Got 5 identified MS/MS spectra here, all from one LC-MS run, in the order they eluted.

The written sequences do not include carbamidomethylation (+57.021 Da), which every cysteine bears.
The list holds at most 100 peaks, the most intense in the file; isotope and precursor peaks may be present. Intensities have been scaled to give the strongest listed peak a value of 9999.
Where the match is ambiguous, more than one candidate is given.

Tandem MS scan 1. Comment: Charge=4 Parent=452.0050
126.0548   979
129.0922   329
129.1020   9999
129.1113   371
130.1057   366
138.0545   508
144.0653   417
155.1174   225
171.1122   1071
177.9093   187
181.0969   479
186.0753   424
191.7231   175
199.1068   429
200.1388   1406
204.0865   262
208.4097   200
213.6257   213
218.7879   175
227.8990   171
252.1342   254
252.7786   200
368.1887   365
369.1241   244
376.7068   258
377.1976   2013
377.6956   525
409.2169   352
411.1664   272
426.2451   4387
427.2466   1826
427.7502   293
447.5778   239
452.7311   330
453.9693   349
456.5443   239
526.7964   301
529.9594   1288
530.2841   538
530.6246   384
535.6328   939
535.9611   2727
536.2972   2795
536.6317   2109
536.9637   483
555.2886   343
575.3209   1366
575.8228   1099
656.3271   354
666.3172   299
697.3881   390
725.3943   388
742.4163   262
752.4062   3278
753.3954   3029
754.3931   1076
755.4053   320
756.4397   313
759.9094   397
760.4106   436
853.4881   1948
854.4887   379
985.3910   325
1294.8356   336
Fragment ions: 426.2451 y4, 753.3954 y7, 536.2972 y15³⁺ iso1, 535.9611 y15³⁺, 536.6317 y15³⁺ iso2, 377.1976 y7²⁺, 853.4881 b8, 427.2466 y4 iso1, 200.1388 b2, 754.3931 y7 iso1, 377.6956 y7²⁺ iso1, 536.9637 y15³⁺ iso3, 854.4887 b8 iso1, 368.1887 y7-H2O²⁺, 409.2169 y4-NH3, 555.2886 y5, 252.1342 internal PGP, 213.6257 y4²⁺
Plausible peptides:
1. AKPTTRPTAKPTQ[Deamidated]PGPR, 0.90
Calculated monoisotopic mass: 1803.9955 Da

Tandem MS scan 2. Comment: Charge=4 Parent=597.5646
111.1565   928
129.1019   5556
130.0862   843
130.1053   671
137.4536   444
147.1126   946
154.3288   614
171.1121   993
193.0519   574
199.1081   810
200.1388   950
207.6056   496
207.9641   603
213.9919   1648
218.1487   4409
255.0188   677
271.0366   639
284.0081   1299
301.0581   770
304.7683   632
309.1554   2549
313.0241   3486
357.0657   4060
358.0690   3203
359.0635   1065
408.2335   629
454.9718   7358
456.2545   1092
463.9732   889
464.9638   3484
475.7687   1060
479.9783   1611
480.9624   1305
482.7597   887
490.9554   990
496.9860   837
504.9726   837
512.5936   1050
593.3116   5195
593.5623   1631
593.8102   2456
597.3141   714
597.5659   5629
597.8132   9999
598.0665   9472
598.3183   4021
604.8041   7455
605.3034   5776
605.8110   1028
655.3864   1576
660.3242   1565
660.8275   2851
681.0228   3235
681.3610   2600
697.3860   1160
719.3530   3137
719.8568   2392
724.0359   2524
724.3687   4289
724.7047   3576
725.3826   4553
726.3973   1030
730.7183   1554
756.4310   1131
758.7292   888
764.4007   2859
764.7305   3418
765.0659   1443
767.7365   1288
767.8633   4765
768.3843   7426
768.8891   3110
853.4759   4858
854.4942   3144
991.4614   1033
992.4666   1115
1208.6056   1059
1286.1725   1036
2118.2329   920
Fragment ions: 597.8132 precursor⁴⁺ iso1, 598.0665 precursor⁴⁺ iso2, 604.8041 y12²⁺, 605.3034 y12²⁺ iso1, 597.5659 precursor⁴⁺, 129.1019 y1-H2O, 593.3116 precursor-NH3⁴⁺, 853.4759 b8, 725.3826 b7, 218.1487 y2, 724.3687 b21³⁺ iso1, 598.3183 precursor⁴⁺ iso3, 724.7047 b21³⁺ iso2, 681.0228 b20³⁺, 719.3530 y14²⁺, 681.3610 b20³⁺ iso1, 724.0359 b21³⁺, 593.8102 precursor-NH3⁴⁺ iso2, 719.8568 y14²⁺ iso1, 593.5623 precursor-NH3⁴⁺ iso1, 660.3242 y13-NH3²⁺, 456.2545 b4, 475.7687 b9²⁺, 1208.6056 y12, 171.1121 a2, 200.1388 y2-H2O, 147.1126 y1, 130.0862 y1-NH3, 199.1081 b2, 130.1053 y1-H2O iso1, 408.2335 internal PGPR
Plausible peptides:
1. PTTRPTAKPTQPGPRPGGNEEAK, 0.90
Calculated monoisotopic mass: 2386.2353 Da

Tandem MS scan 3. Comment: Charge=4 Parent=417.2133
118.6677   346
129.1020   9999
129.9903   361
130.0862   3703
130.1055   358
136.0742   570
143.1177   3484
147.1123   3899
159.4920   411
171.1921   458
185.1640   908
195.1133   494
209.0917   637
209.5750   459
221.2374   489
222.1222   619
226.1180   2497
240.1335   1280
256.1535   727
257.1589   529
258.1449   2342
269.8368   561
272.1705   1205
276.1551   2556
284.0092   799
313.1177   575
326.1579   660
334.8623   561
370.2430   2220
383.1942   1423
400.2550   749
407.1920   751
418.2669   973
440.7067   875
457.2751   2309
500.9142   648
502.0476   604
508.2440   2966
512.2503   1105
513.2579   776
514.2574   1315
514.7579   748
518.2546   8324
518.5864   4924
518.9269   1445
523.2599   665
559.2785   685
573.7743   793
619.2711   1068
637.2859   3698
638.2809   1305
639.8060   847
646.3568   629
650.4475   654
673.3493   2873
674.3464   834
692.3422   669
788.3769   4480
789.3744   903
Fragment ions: 129.1020 y1-H2O, 518.2546 y13³⁺, 518.5864 y13³⁺ iso1, 147.1123 y1, 130.0862 y1-NH3, 637.2859 y5, 508.2440 y4, 276.1551 y2, 258.1449 y2-H2O, 619.2711 y5-H2O, 185.1640 a2, 407.1920 y3, 130.1055 y1-H2O iso1
Plausible peptides:
1. IVQQAKEMTETMEK, 0.90
Calculated monoisotopic mass: 1664.8113 Da

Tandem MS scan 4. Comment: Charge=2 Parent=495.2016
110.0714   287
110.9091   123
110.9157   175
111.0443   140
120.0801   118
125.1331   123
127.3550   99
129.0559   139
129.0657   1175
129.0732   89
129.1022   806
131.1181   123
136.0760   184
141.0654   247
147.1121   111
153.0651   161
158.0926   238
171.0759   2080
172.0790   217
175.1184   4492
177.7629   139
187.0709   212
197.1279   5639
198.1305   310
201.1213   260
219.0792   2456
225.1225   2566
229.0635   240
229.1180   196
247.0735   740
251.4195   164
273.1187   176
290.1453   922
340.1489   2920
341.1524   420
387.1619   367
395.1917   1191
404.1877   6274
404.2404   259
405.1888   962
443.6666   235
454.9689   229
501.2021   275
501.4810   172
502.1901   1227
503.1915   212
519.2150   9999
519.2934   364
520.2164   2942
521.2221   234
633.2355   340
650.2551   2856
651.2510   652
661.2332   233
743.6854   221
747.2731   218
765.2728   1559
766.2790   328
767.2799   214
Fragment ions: 519.2150 y4, 404.1877 y3, 197.1279 a2, 175.1184 y1, 520.2164 y4 iso1, 340.1489 b3, 650.2551 y5, 225.1225 b2, 219.0792 internal DM-CO, 502.1901 y4-NH3, 405.1888 y3 iso1, 290.1453 y2, 247.0735 internal DM, 341.1524 b3 iso1, 387.1619 y3-NH3, 198.1305 a2 iso1, 501.2021 y4-H2O, 201.1213 internal ID-CO, 158.0926 y1-NH3, 521.2221 y4 iso2, 747.2731 y6-H2O, 503.1915 y4-NH3 iso1, 229.1180 internal ID, 273.1187 y2-NH3
Plausible peptides:
1. [Gln->pyro-Glu]-QIDMDNDR, 0.99
Calculated monoisotopic mass: 988.3920 Da

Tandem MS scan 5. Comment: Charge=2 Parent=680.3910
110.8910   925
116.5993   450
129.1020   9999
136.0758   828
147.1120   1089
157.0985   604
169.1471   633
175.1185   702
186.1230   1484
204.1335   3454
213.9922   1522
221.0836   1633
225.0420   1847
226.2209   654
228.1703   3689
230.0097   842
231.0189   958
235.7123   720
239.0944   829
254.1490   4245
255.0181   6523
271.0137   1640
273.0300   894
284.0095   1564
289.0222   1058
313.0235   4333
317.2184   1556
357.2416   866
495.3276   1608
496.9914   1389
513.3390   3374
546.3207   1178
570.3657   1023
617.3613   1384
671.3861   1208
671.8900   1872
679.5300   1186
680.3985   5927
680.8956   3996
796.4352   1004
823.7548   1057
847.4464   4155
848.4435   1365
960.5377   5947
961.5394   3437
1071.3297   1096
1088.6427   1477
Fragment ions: 129.1020 y1-H2O, 960.5377 y9, 680.3985 precursor²⁺, 254.1490 b3-H2O, 847.4464 y8, 680.8956 precursor²⁺ iso1, 204.1335 y2, 961.5394 y9 iso1, 513.3390 b5, 671.8900 precursor-NH3²⁺, 495.3276 b5-H2O, 317.2184 y3, 186.1230 y2-H2O, 1088.6427 y10, 617.3613 y6, 848.4435 y8 iso1, 671.3861 precursor-H2O²⁺, 546.3207 y5, 147.1120 y1
Plausible peptides:
1. ATVKLTEATQLGK, 0.99
Calculated monoisotopic mass: 1358.7769 Da

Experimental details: Origin (species): Homo sapiens. Enzyme: trypsin. Fragmented by HCD.